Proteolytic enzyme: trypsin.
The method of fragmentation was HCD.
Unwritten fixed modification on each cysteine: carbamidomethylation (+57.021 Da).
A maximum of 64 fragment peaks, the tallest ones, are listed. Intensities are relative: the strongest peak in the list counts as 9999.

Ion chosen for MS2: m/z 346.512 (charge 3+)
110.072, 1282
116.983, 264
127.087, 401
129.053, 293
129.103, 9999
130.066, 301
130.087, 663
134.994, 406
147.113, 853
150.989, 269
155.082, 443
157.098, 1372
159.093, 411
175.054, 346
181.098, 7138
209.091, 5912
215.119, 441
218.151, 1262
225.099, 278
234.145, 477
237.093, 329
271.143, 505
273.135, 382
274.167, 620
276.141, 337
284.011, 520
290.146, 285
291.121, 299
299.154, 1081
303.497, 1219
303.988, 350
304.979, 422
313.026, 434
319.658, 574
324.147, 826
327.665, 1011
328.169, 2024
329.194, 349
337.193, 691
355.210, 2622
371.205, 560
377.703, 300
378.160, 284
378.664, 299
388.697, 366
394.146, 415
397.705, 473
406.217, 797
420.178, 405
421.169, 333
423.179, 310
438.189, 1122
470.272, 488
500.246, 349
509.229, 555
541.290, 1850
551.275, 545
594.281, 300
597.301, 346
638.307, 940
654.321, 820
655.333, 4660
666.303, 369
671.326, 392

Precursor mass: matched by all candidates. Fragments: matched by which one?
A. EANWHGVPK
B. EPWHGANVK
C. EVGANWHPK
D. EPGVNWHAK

D
Matched ions (b and y): 1 for A, 2 for B, 1 for C and 8 for D.

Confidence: secure
Peak annotations:
y1 147.113
y2 218.151
y3 355.210
y4 541.290
y5 655.333
y5++ 328.169
y6++ 377.703
y7++ 406.217
y8+++ 303.497
y1-H2O 129.103
y1-NH3 130.087
y5-NH3 638.307
y5-NH3++ 319.658
y7-NH3++ 397.705
b2-H2O 209.091
internal GVN 271.143
internal NWH 438.189
internal NWHA 509.229
Imm-H 110.072
Imm-W 159.093